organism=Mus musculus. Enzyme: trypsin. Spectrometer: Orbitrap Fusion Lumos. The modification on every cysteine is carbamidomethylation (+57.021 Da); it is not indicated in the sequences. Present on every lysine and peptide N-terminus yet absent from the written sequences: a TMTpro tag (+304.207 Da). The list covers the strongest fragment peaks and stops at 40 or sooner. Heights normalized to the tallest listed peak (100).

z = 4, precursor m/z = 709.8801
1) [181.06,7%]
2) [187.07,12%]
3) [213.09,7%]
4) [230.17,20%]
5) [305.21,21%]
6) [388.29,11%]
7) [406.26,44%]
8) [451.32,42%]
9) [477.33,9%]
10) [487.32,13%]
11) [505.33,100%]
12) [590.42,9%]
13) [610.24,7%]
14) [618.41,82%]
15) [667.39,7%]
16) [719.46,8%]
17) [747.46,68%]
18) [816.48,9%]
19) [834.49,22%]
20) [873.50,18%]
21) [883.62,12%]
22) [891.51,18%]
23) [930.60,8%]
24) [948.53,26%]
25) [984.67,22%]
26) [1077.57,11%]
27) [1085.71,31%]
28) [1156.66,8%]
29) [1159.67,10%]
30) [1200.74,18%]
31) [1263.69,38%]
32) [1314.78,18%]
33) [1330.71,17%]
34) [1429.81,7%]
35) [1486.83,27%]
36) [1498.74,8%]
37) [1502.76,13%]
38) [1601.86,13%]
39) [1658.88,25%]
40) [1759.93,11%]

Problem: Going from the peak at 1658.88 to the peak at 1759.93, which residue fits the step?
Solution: Gap: 101.05 | Match: threonine (T) | Residue mass: 101.05

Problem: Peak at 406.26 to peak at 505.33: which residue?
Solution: The separation is 99.07, consistent with valine (V) at residue mass 99.07.

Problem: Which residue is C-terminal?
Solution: Lysine, K.

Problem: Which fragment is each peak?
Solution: 451.32 (y1); 883.62 (y2); 984.67 (y3); 1085.71 (y4); 1200.74 (y5); 1314.78 (y6); 1429.81 (y7); 1486.83 (y8); 1601.86 (y9); 1658.88 (y10); 1759.93 (y11); 406.26 (b1); 505.33 (b2); 618.41 (b3); 747.46 (b4); 834.49 (b5); 891.51 (b6); 948.53 (b7); 1077.57 (b8); 487.32 (b2-18); 816.48 (b5-18); 873.50 (b6-18); 477.33 (a2); 590.42 (a3); 719.46 (a4); 187.07 (int GE); 305.21 (whole tag)

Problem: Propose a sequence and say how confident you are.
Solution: TVLESGGETGDGDNDTTKK
Assignment confidence: almost certain, 99%